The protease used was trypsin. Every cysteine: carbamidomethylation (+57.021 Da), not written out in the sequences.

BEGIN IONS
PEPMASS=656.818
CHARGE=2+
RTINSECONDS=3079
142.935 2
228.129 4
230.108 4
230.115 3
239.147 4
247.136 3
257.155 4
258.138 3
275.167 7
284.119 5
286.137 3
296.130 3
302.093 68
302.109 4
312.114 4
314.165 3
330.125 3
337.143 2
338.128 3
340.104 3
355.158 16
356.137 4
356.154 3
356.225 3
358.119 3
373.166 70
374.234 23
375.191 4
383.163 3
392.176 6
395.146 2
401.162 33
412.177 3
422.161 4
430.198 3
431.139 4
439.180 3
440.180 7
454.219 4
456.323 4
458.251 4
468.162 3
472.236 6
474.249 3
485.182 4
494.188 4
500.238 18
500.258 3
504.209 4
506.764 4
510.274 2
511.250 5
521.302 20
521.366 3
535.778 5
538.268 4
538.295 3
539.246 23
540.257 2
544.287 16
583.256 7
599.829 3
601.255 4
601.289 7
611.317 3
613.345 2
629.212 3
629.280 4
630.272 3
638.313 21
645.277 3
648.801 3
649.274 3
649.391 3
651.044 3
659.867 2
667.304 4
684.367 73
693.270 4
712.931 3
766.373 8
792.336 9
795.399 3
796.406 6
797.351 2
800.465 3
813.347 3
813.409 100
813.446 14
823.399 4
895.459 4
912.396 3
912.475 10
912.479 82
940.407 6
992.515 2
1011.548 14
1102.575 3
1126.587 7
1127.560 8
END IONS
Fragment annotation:
* 275.167 = y2
* 374.234 = y3
* 521.302 = y4
* 684.367 = y5
* 813.409 = y6
* 912.479 = y7
* 1011.548 = y8
* 1126.587 = y9
* 302.093 = b3
* 401.162 = b4
* 500.238 = b5
* 629.280 = b6
* 792.336 = b7
* 356.225 = y3-H2O
* 795.399 = y6-H2O
* 895.459 = y7-NH3
* 383.163 = b4-H2O
* 373.166 = a4
* 472.236 = a5
* 330.125 = DDV internal
* 392.176 = VEY internal
* 440.180 = EYF internal
* 539.246 = VEYF internal
Potential peptides: {"ADDVVEYFVQK": 0.99}
Backbone bonds with an ion: 8 of 10 | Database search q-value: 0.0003 | Precursor neutral mass: 1311.621 Da